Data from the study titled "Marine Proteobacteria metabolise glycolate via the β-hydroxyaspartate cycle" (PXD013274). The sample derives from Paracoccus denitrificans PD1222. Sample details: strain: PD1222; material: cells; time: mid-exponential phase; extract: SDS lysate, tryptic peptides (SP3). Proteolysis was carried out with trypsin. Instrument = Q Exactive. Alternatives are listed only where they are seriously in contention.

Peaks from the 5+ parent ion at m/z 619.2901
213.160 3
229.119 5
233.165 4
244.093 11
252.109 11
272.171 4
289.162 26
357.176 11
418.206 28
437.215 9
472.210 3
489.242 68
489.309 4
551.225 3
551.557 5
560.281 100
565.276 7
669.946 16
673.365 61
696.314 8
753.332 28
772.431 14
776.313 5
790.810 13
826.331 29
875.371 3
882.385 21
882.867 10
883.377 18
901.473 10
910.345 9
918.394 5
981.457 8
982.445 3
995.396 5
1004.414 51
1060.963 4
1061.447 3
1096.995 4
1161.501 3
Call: NHGDSFHDPDHSYAALAGDLAEVIAAEGGR (99%)
Mods: none | Chemical formula: C132H194N40O47 | Monoisotopic mass: 3091.4020 Da | Mass error: +3.9 ppm | Intensity explained: 79% | Backbone bonds with an ion: 15 of 29 | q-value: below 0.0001 | Protein: Alpha/beta hydrolase fold protein (Pden_0918, A1B0I5) | Protein positions: 50-79 | Observed mass: 3091.414 Da | Stretches of unproven order: N1-H2, G3-D8, P9-A14, G18-D19, G28-R30
Ion assignments: 213.160 -> internal VI | 229.119 -> internal DL | 244.093 -> internal AGD | 252.109 -> b2 | 289.162 -> y3 | 357.176 -> internal LAGD | 418.206 -> y4 | 472.210 -> y5-NH3 | 489.242 -> y5 | 551.225 -> b15 3+ | 551.557 -> b15 3+ isotope | 560.281 -> y6 | 669.946 -> b19 3+ | 673.365 -> y7 | 772.431 -> y8 | 790.810 -> b14 2+ | 826.331 -> b15 2+ | 882.867 -> b16 2+ | 901.473 -> y9 | 910.345 -> b8 | 918.394 -> b17 2+ | 995.396 -> b19-H2O 2+ | 1004.414 -> b19 2+ | 1060.963 -> b20 2+